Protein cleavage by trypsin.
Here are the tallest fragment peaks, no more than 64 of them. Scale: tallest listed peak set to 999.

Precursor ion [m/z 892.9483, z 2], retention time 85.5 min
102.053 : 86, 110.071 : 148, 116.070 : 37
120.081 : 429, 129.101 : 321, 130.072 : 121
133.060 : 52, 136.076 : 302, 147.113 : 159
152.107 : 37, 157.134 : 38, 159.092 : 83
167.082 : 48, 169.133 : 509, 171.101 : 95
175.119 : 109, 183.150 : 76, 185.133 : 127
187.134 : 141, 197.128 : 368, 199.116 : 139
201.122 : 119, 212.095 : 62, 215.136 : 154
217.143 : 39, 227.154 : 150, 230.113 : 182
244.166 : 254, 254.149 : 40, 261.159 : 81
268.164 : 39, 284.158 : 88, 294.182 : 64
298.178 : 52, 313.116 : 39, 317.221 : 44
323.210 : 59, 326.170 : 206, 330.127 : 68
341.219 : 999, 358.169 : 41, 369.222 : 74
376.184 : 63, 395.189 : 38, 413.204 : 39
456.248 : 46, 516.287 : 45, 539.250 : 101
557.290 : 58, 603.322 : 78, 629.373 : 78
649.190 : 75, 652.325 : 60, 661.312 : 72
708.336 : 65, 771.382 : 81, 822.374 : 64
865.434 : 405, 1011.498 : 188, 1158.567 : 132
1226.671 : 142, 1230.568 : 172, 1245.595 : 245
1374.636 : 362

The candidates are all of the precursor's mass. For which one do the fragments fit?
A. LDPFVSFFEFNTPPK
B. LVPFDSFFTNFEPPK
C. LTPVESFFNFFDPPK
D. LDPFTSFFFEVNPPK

C; LTPVESFFNFFDPPK.

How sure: 0.99
What each peak is:
- immonium F, 120.08
- y1-18, 129.10
- y1, 147.11
- b2-18, 197.13
- b2, 215.14
- y2, 244.17
- b3-18, 294.18
- int(TPV), 298.18
- y3-18, 323.21
- int(PVE), 326.17
- y3, 341.22
- int(PVES), 413.20
- y4, 456.25
- y5, 603.32
- y8, 1011.50
- y9, 1158.57
- y10, 1245.60
- y11, 1374.64